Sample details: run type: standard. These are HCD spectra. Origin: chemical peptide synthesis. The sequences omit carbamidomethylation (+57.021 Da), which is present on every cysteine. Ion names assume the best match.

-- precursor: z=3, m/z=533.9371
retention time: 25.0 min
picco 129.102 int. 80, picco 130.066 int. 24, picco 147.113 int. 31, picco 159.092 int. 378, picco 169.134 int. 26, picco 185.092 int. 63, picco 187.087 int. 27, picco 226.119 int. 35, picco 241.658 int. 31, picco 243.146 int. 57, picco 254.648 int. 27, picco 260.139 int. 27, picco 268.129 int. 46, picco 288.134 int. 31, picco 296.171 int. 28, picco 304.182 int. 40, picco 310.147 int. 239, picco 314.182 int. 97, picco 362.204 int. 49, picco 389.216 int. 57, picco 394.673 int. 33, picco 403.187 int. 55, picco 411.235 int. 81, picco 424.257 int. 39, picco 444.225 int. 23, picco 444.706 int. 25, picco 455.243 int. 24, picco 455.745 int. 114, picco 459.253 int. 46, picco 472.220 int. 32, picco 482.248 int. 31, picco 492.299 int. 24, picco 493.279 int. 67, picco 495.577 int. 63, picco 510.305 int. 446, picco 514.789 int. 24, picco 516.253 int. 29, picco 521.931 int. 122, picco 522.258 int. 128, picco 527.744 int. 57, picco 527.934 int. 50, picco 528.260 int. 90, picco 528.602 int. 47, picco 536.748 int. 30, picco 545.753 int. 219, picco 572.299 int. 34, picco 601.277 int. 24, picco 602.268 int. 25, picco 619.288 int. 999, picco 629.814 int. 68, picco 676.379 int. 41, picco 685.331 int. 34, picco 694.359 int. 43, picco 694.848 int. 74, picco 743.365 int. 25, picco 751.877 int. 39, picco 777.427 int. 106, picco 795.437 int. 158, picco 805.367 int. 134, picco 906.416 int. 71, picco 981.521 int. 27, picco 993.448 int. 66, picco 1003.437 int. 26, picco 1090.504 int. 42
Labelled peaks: y5 (619.288) | b5 (510.305) | imm W (159.092) | y5(2+) (310.147) | y9(2+) (545.753) | b8 (795.437) | y6 (805.367) | b8-H2O (777.427) | b3 (314.182) | precursor-NH3(3+) (528.260) | b4 (411.235) | y1-H2O (129.102) | y7 (906.416) | b5-NH3 (493.279) | y8 (993.448) | int PS (185.092) | b8-H2O(2+) (389.216) | b2 (243.146) | y6(2+) (403.187) | precursor-H2O(3+) (527.934) | y3 (362.204) | y9 (1090.504) | b7-H2O (676.379) | b6(2+) (304.182) | b2-NH3 (226.119) | y6-NH3(2+) (394.673) | int PSTW (472.220) | y1 (147.113) | int TW (288.134) | y9-H2O(2+) (536.748) | b3-H2O (296.171) | b9 (981.521) | int TW-CO (260.139) | y7-H2O(2+) (444.706) | y5-H2O (601.277)
Best match: NKAPVPSTWPCSQK
Confidence: high, 99%
Modified residues: only the fixed ones | Molecular formula: C70H110N20O21S | Error: +1.2 ppm | Bond coverage: 10 of 13 | Observed mass: 1598.789 Da | Order not fixed by the main ion series: N1-K2, P10-C11, S12-Q13